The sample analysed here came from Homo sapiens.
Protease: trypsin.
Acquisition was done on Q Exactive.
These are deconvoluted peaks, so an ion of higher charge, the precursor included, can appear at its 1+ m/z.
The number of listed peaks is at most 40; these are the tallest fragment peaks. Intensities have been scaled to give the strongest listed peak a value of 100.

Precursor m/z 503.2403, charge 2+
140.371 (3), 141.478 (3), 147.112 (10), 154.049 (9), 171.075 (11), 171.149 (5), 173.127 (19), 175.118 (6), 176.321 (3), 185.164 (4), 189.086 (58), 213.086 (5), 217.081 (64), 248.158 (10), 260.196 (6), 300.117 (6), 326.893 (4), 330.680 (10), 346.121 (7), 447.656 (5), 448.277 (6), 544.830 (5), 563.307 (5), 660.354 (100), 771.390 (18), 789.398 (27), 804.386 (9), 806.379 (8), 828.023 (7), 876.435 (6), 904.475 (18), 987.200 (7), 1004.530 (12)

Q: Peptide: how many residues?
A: It contains 9 residues.

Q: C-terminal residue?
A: K, lysine.

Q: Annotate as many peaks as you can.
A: 147.112 is y1 | 189.086 is a2 | 213.086 is int(PD) | 217.081 is b2 | 248.158 is y2 | 300.117 is int(PDS) | 330.680 is y6++ | 346.121 is b3 | 448.277 is y4 | 563.307 is y5 | 660.354 is y6 | 771.390 is y7-H2O | 789.398 is y7

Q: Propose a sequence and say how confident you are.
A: SEEPDSITK (very strong)

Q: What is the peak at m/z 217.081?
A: The signal at m/z 217.081 corresponds to b2, namely the first 2 residues (SE), charge 1+.

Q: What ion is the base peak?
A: m/z 660.354 is identified as y6, representing the last 6 residues (PDSITK), charge 1+.

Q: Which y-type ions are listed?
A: y1, y2, y4, y5, y6 and y7.

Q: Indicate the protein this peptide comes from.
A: E3 SUMO-protein ligase RanBP2 (RANBP2, P49792), residues 2793 to 2801.